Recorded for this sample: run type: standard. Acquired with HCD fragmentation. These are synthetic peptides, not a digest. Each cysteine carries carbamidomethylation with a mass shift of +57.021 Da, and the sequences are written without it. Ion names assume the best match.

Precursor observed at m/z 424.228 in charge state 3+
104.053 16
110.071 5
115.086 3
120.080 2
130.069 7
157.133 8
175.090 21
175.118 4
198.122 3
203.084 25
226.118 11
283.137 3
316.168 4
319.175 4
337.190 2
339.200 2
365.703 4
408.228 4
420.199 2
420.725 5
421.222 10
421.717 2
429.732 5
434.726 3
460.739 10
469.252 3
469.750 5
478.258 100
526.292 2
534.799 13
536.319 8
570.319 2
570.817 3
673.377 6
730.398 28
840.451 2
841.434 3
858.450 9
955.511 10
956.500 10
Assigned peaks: 175.12 [y1 +R] | 536.32 [y4 +LTF] | 673.38 [y5 +H] | 337.19 [y5++] | 730.40 [y6 +G] | 365.70 [y6++] | 858.45 [y7 +Q] | 429.73 [y7++] | 955.51 [y8 +P] | 478.26 [y8++] | 319.18 [y8+++] | 534.80 [y9++ +L] | 570.32 [y10++ +A] | 203.08 [b2 +MA] | 316.17 [b3 +L] | 840.45 [y7-H2O] | 841.43 [y7-NH3] | 420.73 [y7-H2O++] | 421.22 [y7-NH3++] | 469.25 [y8-H2O++] | 469.75 [y8-NH3++] | 175.09 [a2] | 198.12 [internal-PQ-CO] | 226.12 [internal-PQ] | 283.14 [internal-PQG] | 339.20 [internal-LPQ] | 420.20 [internal-PQGH] | 104.05 [Imm-M] | 110.07 [Imm-H] | 120.08 [Imm-F] | 570.82 [y10++ 13C]
Assignment: MALPQGHLTFR
Conf.: 0.99
Modified residues: none; Measured neutral mass: 1269.662 Da; Stretches of unproven order: L8-F10